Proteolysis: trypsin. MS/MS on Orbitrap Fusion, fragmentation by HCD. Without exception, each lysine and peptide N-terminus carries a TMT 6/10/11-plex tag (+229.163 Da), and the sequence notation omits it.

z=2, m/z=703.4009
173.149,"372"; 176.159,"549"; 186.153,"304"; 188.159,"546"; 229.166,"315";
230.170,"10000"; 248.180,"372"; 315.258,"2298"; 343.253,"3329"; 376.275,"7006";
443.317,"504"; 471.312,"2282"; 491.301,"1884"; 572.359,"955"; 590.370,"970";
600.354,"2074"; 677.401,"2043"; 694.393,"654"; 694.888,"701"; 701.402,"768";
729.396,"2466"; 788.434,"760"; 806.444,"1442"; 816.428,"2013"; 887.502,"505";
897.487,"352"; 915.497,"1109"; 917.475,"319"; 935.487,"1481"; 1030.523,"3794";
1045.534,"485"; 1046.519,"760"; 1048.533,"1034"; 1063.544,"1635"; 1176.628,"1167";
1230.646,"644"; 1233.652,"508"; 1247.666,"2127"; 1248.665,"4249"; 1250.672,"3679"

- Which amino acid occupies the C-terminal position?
  Lysine, K.

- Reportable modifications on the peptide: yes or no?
  No, nothing to report.

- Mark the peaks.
  376.275  y1
491.301  y2
590.370  y3
677.401  y4
806.444  y5
935.487  y6
1063.544  y7
343.253  b1
471.312  b2
600.354  b3
729.396  b4
816.428  b5
915.497  b6
1030.523  b7
788.434  y5-18
917.475  y6-18
1045.534  y7-18
1046.519  y7-17
897.487  b6-18
315.258  a1
443.317  a2
572.359  a3
701.402  a4
887.502  a6
694.393  precursor-18(2+)
694.888  precursor-17(2+)
230.170  cleaved tag

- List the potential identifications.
  LQEESVDK
Estimated confidence: 99%

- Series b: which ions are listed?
  b1, b2, b3, b4, b5, b6 and b7.

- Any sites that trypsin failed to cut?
  None were missed.

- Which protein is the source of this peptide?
  AT07420p (Dmel\CG14480, Q7JWU9), residues 112 to 119.